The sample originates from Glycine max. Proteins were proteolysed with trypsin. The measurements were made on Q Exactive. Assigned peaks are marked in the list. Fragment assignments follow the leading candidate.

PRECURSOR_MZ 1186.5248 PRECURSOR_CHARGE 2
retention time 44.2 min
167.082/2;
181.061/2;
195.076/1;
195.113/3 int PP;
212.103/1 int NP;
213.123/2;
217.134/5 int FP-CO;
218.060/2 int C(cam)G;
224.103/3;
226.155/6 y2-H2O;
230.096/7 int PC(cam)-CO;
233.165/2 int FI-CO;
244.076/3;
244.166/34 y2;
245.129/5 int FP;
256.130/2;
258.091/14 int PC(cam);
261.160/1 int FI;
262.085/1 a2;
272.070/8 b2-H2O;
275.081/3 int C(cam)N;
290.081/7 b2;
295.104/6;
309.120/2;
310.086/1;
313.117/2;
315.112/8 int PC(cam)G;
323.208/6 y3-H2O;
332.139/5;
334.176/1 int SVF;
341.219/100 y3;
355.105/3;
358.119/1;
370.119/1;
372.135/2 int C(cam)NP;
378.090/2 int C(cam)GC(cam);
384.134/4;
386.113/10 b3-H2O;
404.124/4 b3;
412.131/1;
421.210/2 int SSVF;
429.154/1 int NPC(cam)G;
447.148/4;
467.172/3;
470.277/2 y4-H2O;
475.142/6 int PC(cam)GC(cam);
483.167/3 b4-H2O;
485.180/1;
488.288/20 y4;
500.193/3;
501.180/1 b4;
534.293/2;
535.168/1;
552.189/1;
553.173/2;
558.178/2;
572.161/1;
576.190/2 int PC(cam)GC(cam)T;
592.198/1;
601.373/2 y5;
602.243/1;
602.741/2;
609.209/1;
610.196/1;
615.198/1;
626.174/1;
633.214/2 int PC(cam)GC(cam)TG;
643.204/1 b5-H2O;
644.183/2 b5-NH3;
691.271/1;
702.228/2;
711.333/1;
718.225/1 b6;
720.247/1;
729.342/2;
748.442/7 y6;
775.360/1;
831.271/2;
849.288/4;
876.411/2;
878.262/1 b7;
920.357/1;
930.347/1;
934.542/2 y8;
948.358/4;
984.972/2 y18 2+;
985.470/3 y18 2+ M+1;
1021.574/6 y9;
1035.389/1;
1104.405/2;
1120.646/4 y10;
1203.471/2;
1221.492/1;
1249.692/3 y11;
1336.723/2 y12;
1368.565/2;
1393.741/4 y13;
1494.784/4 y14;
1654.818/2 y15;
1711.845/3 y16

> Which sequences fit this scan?
  EC(cam)NPC(cam)GC(cam)TGSEVSSVFIFPPK	99%